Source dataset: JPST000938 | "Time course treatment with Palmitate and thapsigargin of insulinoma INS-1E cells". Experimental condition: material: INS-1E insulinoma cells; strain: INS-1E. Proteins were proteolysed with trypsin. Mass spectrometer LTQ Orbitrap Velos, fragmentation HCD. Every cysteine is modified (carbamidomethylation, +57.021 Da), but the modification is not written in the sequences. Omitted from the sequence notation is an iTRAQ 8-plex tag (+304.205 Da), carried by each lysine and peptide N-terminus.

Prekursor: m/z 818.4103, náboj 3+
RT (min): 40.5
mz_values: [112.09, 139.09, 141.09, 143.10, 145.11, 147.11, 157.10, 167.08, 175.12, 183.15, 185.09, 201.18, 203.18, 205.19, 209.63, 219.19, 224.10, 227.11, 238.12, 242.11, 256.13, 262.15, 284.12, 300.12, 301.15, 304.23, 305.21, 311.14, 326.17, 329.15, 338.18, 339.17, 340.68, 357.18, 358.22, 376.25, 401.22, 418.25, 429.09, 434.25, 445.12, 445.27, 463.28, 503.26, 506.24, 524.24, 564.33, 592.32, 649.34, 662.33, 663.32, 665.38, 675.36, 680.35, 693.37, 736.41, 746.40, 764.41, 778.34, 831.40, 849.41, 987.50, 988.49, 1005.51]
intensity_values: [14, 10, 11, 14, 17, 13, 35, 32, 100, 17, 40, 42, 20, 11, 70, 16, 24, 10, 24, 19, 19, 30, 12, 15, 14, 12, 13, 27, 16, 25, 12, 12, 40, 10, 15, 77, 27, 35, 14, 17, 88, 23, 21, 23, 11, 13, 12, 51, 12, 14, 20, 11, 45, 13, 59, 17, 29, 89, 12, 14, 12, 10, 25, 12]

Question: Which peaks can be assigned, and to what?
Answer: {"y1 +R": 175.12, "y3 +SR": 418.25, "y3 2+": 209.63, "y5 +FD": 680.35, "y5 2+": 340.68, "y8 2+ +PLD": 503.26, "b1 +A": 376.25, "b2 +S": 463.28, "b3 +E": 592.32, "b4 +T": 693.37, "b5 +A": 764.41, "b8 +PSG": 1005.51, "y3-NH3": 401.22, "y5-H2O": 662.33, "y5-NH3": 663.32, "y6-NH3": 778.34, "y8-NH3": 988.49, "b2-H2O": 445.27, "b4-H2O": 675.36, "b5-H2O": 746.40, "b8-H2O": 987.50, "a3": 564.33, "a4": 665.38, "a5": 736.41, "int PS-CO": 157.10, "int PS-H2O": 167.08, "int PS": 185.09, "int PSG-H2O": 224.10, "int APS-H2O": 238.12, "int PSG": 242.11, "int APS": 256.13, "int PLD": 326.17, "int PSGS": 329.15, "int TAPS": 357.18, "int FDSR": 506.24, "imm R-NH3": 112.09, "intact tag": 305.21}

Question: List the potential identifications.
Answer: ASETAPSGSPSATPLDFDSRR
P(correct): 99%

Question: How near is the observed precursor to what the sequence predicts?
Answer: The m/z should be 818.4118 in theory, so the error is -1.9 ppm.

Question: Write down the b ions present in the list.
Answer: b1, b2, b3, b4, b5 and b8.